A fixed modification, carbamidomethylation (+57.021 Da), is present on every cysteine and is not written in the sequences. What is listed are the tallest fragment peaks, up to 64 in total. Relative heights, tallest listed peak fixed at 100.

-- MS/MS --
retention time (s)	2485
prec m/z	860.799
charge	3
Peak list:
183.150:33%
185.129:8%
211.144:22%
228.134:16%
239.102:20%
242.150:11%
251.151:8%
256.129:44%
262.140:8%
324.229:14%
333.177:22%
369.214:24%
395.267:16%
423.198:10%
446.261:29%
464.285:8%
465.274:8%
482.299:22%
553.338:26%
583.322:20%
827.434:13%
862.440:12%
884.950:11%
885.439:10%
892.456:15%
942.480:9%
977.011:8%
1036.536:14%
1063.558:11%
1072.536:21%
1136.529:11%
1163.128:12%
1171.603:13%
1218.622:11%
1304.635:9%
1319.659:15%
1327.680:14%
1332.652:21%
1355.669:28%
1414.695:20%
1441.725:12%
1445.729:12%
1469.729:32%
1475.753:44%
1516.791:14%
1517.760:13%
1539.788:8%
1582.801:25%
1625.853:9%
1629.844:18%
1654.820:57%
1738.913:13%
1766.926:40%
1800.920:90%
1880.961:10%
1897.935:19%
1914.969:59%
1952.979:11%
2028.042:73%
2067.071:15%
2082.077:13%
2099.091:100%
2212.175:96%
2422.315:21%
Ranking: unknown
Measured neutral mass: 2579.375 Da

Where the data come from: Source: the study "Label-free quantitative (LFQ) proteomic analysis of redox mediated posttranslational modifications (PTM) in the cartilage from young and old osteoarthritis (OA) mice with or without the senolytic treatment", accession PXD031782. Sampled organism(s): Mus musculus. Conditions of this sample: strain: C57BL/6; material: knee joint cartilage; health: osteoarthritis (anterior cruciate ligament transection). Proteins were subjected to digestion with trypsin. Spectra from Q Exactive HF.